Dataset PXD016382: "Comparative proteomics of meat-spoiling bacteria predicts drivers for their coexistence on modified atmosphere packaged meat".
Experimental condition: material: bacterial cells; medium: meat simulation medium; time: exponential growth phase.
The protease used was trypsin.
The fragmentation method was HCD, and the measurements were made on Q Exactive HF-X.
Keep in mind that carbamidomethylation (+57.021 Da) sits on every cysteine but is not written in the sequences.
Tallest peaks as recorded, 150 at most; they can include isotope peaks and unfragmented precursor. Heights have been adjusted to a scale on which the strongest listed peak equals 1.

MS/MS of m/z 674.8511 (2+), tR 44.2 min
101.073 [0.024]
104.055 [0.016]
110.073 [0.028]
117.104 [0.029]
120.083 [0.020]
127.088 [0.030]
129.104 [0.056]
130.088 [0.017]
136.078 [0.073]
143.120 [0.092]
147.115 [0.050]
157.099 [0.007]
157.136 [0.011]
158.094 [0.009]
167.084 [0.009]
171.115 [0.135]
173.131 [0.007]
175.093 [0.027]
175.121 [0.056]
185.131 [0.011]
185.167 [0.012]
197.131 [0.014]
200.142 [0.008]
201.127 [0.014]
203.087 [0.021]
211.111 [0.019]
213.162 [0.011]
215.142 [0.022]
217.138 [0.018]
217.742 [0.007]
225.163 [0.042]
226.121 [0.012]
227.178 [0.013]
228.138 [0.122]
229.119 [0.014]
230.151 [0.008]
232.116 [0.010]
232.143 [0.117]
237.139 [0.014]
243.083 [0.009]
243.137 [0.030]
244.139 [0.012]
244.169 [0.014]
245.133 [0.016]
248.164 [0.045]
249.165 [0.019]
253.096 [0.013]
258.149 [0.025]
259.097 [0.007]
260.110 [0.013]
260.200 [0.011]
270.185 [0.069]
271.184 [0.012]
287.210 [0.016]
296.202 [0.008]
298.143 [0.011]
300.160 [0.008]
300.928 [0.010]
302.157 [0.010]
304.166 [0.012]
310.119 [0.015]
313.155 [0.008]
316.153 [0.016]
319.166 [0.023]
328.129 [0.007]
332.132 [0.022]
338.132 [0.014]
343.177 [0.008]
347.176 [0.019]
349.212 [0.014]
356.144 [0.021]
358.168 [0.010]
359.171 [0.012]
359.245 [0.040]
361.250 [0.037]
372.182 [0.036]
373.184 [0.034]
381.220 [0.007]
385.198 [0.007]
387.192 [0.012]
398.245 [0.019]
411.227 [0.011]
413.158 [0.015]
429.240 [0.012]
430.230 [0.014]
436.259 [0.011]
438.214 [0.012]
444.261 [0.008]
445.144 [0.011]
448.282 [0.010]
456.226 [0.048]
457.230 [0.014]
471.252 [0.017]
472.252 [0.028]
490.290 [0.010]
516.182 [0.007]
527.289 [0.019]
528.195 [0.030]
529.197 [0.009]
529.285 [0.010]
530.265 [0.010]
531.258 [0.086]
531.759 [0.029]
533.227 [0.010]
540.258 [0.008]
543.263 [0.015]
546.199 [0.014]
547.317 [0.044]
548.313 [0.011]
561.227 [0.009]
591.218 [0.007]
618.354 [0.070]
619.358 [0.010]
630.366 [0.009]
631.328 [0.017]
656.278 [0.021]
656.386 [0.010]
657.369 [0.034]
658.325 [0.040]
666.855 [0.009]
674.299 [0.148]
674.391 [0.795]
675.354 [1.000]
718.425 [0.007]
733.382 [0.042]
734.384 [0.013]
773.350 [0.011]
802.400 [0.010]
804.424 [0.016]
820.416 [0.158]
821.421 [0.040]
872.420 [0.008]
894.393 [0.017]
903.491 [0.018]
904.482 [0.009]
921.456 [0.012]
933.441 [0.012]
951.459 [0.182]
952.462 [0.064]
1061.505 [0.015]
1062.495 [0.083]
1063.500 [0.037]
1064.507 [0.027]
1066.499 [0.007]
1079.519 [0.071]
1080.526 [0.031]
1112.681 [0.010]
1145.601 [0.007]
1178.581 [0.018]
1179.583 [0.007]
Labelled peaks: 147.115 y1 | 248.164 y2 | 361.250 y3 | 490.290 y4 | 547.317 y5 | 618.354 y6 | 733.382 y7 | 820.416 y8 | 951.459 y9 | 1079.519 y10 | 540.258 y10²⁺ | 1178.581 y11 | 171.115 b2 | 270.185 b3 | 398.245 b4 | 529.285 b5 | 129.104 y1-H2O | 130.088 y1-NH3 | 230.151 y2-H2O | 802.400 y8-H2O | 933.441 y9-H2O | 1061.505 y10-H2O | 1062.495 y10-NH3 | 531.258 y10-H2O²⁺ | 381.220 b4-NH3 | 143.120 a2 | 185.167 internal-LV-CO | 197.131 internal-LT-H2O | 200.142 internal-VQ-CO | 213.162 internal-LV | 215.142 internal-LT | 228.138 internal-VQ | 232.116 internal-QM-CO | 243.137 internal-EL | 260.110 internal-QM | 300.160 internal-GEL | 101.073 Imm-Q | 104.055 Imm-M | 244.139 internal-EL M+1 | 249.165 y2 M+1 | 531.759 y10-H2O²⁺ M+1 | 619.358 y6 M+1 | 734.384 y7 M+1 | 821.421 y8 M+1 | 952.462 y9 M+1 | 1063.500 y10-NH3 M+1 | 1064.507 y10-NH3 M+2 | 1080.526 y10 M+1 | 1179.583 y11 M+1
Plausible peptides:
1. GLVQMSDAGELTK | confident
Calculated monoisotopic mass: 1347.6704 Da
Cleavages seen: 11 of 12
Taxon: Brochothrix thermosphacta
Precursor neutral mass: 1347.688 Da
Order not fixed by the main ion series: G1-L2